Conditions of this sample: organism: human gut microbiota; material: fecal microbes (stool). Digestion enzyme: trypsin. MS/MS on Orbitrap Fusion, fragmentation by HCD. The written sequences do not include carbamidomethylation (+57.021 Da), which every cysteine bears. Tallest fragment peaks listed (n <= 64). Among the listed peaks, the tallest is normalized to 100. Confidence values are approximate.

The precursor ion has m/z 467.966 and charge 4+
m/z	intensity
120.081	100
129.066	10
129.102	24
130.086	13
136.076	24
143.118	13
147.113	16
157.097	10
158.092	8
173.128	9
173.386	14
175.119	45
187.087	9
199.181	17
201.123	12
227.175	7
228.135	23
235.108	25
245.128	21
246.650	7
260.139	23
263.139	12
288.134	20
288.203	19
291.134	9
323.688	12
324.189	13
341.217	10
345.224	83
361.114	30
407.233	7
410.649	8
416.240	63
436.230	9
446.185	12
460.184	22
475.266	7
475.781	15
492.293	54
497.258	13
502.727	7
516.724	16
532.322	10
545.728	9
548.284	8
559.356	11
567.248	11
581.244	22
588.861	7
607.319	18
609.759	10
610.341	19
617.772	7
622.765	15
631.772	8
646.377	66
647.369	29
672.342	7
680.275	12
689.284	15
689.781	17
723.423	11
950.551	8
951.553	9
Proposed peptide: ASQHGSDVVIETDFGLR + a calcium ion in place of two protons (+37.947 Da) (site open) 90%
What each peak is: 120.081 -> immonium F; 345.224 -> y3; 492.293 -> y4; 175.119 -> y1; 361.114 -> b7++; 460.184 -> b9++; 581.244 -> b11++; 288.203 -> y2; 607.319 -> y5; 689.781 -> b13++ isotope; 516.724 -> b10++; 689.284 -> b13++; 622.765 -> b12-H2O++; 680.275 -> b13-H2O++; 410.649 -> b8++; 158.092 -> y1-NH3; 631.772 -> b12++; 246.650 -> y4++; 475.266 -> y4-NH3